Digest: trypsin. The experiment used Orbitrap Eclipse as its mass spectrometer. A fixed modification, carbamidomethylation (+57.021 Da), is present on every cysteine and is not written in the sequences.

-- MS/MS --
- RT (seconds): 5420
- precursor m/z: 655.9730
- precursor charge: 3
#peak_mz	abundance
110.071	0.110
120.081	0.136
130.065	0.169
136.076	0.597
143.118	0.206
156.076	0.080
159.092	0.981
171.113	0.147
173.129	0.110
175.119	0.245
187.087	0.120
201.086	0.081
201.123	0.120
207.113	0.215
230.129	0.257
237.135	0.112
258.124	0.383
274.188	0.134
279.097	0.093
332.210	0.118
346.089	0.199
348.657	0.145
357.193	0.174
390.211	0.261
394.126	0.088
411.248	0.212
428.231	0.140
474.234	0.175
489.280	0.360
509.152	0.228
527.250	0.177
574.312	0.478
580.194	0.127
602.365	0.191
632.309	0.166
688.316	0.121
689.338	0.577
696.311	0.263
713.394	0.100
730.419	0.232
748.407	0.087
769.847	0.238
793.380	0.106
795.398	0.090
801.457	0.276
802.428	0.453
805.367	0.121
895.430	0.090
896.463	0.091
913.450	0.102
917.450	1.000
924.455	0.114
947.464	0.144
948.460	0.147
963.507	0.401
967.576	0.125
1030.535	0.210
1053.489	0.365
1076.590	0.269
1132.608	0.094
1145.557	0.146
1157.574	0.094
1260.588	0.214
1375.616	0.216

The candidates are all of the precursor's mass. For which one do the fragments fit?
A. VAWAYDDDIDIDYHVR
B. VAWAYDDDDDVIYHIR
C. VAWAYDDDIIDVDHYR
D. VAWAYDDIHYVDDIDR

A: VAWAYDDDIDIDYHVR. Matched b and y ion counts: 17 for A, 11 for B, 13 for C and 11 for D.

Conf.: near certain
Matched peaks: 110.071 immonium H, 136.076 immonium Y, 143.118 a2, 159.092 immonium W, 171.113 b2, 175.119 y1, 230.129 internal AW-CO, 237.135 internal HV, 258.124 internal AW, 274.188 y2, 279.097 internal YD, 346.089 internal DDD, 357.193 b3, 394.126 internal YDD, 411.248 y3, 428.231 b4, 509.152 internal YDDD, 574.312 y4, 688.316 y11^2, 689.338 y5, 769.847 y12^2, 802.428 y6, 805.367 y13^2, 917.450 y7, 1030.535 y8, 1145.557 y9, 1260.588 y10, 1375.616 y11